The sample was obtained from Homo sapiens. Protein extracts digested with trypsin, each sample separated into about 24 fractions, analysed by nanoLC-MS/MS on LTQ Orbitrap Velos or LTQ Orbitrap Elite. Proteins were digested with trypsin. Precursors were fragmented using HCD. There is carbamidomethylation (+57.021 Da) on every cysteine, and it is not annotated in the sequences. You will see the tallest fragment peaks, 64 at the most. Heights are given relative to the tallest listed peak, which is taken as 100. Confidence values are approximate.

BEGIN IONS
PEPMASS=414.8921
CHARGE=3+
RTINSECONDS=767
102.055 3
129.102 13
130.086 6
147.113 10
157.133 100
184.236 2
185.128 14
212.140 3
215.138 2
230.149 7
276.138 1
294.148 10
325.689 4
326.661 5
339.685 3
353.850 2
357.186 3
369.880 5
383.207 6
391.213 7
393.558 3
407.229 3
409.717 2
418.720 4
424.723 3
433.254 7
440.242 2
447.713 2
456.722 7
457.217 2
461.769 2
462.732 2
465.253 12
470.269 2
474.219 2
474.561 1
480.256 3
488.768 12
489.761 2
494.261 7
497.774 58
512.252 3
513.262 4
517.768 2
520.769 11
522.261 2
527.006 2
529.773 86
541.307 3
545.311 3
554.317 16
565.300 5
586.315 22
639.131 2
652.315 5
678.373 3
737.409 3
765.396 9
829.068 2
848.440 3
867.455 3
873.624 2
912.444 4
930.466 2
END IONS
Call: AIEARHASLM(+15.99)K
Match confidence: 99%
Modified residues: oxidation on M10
Formula: C52H91N17O16S
Calculated mass: 1241.6550 Da
Cleavages seen: 9 of 10
Protein: Spectrin alpha chain, non-erythrocytic 1 (SPTAN1, Q13813)
Protein positions: 2053-2063
Organism: Homo sapiens
Precursor neutral mass: 1241.654 Da
Order not shown by the fragments: A4-R5
Peak labels:
m/z 102.055: imm E
m/z 129.102: y1-H2O
m/z 130.086: y1-NH3
m/z 147.113: y1
m/z 157.133: a2
m/z 185.128: b2
m/z 230.149: y2-CH4SO
m/z 276.138: y2-H2O
m/z 294.148: y2
m/z 339.685: b6++
m/z 357.186: int(EAR)
m/z 391.213: y10+++
m/z 393.558: precursor-CH4SO+++
m/z 407.229: y3
m/z 409.717: b8-H2O++
m/z 418.720: b8++
m/z 433.254: y8-CH4SO++
m/z 465.253: y8++
m/z 470.269: int(IEAR)
m/z 494.261: y4
m/z 497.774: y9-CH4SO++
m/z 520.769: y9-H2O++
m/z 529.773: y9++
m/z 541.307: b5
m/z 554.317: y10-CH4SO++
m/z 565.300: y5
m/z 586.315: y10++
m/z 678.373: b6